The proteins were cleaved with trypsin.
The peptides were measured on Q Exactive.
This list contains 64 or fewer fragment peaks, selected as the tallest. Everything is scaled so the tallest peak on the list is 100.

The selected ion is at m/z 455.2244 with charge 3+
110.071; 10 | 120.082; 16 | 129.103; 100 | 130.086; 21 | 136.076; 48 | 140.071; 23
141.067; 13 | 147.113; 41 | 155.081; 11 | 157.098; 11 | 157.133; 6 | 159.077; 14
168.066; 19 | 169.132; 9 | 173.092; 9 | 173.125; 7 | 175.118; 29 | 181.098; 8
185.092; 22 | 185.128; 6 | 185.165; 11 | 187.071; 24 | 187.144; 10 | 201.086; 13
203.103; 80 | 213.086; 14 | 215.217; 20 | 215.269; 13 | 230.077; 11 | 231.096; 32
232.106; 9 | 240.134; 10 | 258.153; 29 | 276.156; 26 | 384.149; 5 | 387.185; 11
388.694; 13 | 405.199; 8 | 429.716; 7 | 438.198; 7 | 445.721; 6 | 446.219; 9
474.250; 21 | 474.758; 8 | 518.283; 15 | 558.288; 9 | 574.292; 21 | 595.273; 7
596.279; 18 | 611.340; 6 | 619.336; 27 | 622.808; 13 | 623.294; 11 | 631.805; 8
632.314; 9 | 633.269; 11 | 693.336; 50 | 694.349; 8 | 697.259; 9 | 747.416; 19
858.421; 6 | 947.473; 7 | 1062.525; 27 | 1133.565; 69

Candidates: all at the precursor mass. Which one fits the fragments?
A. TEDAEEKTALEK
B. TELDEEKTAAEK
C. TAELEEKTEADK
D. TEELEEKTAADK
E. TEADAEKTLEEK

E: TEADAEKTLEEK.

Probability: 99%
Peak assignments:
- y1, 147.113
- y2, 276.156
- y3, 405.199
- y3++, 203.103
- y4, 518.283
- y5, 619.336
- y6, 747.416
- y8++, 474.250
- y9, 1062.525
- y10, 1133.565
- y11++, 631.805
- b2, 231.096
- y1-H2O, 129.103
- y1-NH3, 130.086
- y3-H2O, 387.185
- y10-H2O++, 558.288
- y11-H2O++, 622.808
- y11-NH3++, 623.294
- b2-H2O, 213.086